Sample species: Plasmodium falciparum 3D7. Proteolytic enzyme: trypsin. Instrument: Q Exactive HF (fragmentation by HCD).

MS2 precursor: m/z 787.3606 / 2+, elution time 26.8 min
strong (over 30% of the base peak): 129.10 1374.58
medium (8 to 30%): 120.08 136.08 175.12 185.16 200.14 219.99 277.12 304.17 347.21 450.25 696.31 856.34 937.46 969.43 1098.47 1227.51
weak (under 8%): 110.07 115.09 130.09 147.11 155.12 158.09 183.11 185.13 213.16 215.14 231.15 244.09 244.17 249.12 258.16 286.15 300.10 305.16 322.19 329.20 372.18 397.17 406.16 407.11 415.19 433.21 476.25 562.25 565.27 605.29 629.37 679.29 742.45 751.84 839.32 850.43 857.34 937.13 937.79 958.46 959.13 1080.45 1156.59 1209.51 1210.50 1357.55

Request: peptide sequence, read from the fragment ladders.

The 2+ precursor ion, m/z 787.3606, has neutral mass 1572.707 Da.

y series, C-terminal residue first, counted from water plus a proton (19.018):
y1 175.12: +156.10 = R
y2 322.19: +147.07 = F
y3 450.25: +128.06 = Q
y4 565.27: +115.02 = D
y5 696.31: +131.04 = M
y6 856.34: +160.03 = C(+57.02)
y7 969.43: +113.09 = L/I
y8 1098.47: +129.04 = E
y9 1227.51: +129.04 = E
y10 1374.58: +147.07 = F
End of the y ladder to MH+: 199.13 = a gap that may be A + K (this step gives no order)

The b ladder begins at 1.007 (a proton) and is read from the N-terminus:
b2 200.14: +199.13 = a gap that may be A + K (this step gives no order)
b3 347.21: +147.07 = F
b4 476.25: +129.04 = E
b5 605.29: +129.04 = E

That gives (199.13 Da)FEELC[Carbamidomethyl]MDQFR; these steps do not settle the rest. Each L may be isoleucine.

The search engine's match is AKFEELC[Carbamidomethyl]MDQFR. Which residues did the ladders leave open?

199.13 = AK (calculated 199.132)
Its calculated mass is 1572.706 Da, and the precursor gives 1572.707.

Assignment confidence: confident
Fragment annotation: imm. F (120.08); y1-NH3 (158.09); y1 (175.12); b2-NH3 (183.11); b2 (200.14); internal-DQ (244.09); internal-FE-CO (249.12); internal-FE (277.12); y2-NH3 (305.16); y2 (322.19); b3-H2O (329.20); b3 (347.21); internal-FEE (406.16); internal-C[Carbamidomethyl]MD (407.11); y3 (450.25); b4 (476.25); y4 (565.27); b5 (605.29); y5-NH3 (679.29); y5 (696.31); y11²⁺ (751.84); y6-NH3 (839.32); y6 (856.34); y7 (969.43); y8-H2O (1080.45); y8 (1098.47); y9-H2O (1209.51); y9-NH3 (1210.50); y9 (1227.51); y10-NH3 (1357.55); y10 (1374.58)